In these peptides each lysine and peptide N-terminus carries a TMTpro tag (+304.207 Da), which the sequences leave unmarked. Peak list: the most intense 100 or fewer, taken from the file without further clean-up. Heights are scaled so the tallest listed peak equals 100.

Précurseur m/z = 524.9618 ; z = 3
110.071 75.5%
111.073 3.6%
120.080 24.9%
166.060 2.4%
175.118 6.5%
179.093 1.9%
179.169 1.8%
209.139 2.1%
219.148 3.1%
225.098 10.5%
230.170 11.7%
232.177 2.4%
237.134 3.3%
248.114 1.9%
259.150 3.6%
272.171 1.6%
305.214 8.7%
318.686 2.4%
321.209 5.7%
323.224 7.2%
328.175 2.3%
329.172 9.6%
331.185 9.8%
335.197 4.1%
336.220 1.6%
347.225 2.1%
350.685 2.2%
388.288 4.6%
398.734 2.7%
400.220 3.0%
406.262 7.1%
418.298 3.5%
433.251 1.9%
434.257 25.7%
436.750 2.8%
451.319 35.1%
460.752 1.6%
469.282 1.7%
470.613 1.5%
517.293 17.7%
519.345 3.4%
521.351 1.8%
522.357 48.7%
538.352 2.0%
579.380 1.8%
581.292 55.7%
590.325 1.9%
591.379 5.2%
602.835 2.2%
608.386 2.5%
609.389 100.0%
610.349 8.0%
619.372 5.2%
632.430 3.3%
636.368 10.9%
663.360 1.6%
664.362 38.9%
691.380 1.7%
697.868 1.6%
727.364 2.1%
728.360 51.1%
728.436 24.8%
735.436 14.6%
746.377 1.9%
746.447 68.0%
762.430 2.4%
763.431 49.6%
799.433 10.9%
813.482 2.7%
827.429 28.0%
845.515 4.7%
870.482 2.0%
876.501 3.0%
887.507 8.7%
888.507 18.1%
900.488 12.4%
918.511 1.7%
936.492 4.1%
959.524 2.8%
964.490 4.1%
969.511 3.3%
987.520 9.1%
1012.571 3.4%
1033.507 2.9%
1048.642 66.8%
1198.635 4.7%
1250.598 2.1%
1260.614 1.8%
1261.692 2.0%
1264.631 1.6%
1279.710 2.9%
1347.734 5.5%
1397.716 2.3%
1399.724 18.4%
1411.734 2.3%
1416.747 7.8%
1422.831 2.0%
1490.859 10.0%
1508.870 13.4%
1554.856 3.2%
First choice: EM[Oxidation]FVHSAK
Confidence: 99%
Elemental formula: C58[13C]14H115N13[15N]4O19S | Share of listed intensity explained: 67% | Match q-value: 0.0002 | Measured neutral mass: 1571.864 Da
Labelled peaks:
110.071 → imm H
111.073 → imm H isotope
120.080 → imm F
209.139 → internal VH-CO
225.098 → internal HS
237.134 → internal VH
305.214 → intact tag
406.262 → a1
434.257 → b1
451.319 → y1
517.293 → b2-CH4SO
522.357 → y2
581.292 → b2
591.379 → y3-H2O
609.389 → y3
664.362 → b3-CH4SO
728.360 → b3
728.436 → y4-H2O
746.447 → y4
763.431 → b4-CH4SO
799.433 → a4
827.429 → b4
845.515 → y5
900.488 → b5-CH4SO
936.492 → a5
964.490 → b5
987.520 → b6-CH4SO
1033.507 → b6-H2O

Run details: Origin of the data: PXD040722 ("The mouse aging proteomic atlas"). Derived from Mus musculus. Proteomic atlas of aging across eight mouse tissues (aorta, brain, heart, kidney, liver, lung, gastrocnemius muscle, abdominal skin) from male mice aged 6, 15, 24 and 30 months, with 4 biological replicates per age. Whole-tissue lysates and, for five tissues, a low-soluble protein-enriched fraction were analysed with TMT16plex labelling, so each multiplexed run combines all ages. The sample: strain: C57BL/6J; genotype: wild type; mixed in run: ages 6, 15, 24 and 30 months. The digest was prepared with trypsin. Data acquired on Orbitrap Fusion Lumos.